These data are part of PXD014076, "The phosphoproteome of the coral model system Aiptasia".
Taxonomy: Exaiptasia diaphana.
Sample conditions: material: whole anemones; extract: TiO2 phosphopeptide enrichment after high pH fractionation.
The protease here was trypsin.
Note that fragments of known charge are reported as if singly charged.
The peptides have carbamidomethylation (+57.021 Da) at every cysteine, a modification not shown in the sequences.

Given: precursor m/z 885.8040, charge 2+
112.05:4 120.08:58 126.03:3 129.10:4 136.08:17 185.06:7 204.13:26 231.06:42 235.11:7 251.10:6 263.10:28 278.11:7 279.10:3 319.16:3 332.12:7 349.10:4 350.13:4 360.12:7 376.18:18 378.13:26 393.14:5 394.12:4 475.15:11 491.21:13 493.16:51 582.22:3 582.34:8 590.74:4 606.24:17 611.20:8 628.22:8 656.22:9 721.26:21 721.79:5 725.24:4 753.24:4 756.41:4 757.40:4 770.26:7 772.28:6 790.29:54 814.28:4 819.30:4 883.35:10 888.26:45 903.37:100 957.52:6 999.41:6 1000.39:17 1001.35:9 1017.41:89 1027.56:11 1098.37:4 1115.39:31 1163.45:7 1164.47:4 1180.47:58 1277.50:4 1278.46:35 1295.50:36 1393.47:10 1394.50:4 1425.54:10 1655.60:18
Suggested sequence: DDFDYNLS[+79.9663]DDDGDGK, very strong, 99%
Bonds covered: 12 of 14
Residues whose order the peaks leave open: G14-K15
Fragment assignments: 120.08 = imm(F); 129.10 = y1-18; 136.08 = imm(Y); 204.13 = y2; 231.06 = b2; 235.11 = int. DF-28; 251.10 = int. DY-28; 263.10 = int. DF; 278.11 = int. YN; 279.10 = int. DY; 319.16 = y3; 350.13 = a3; 360.12 = b3-18; 376.18 = y4; 378.13 = b3; 393.14 = int. DYN; 475.15 = b4-18; 491.21 = y5; 493.16 = b4; 590.74 = y11-98^2; 606.24 = y6; 628.22 = a5; 656.22 = b5; 721.26 = y7; 721.79 = y13-98^2; 753.24 = b6-17; 770.26 = b6; 790.29 = y8-98; 883.35 = b7; 888.26 = y8; 903.37 = y9-98; 1001.35 = y9; 1017.41 = y10-98; 1098.37 = y10-17; 1115.39 = y10; 1180.47 = y11-98; 1278.46 = y11; 1295.50 = y12-98; 1393.47 = y12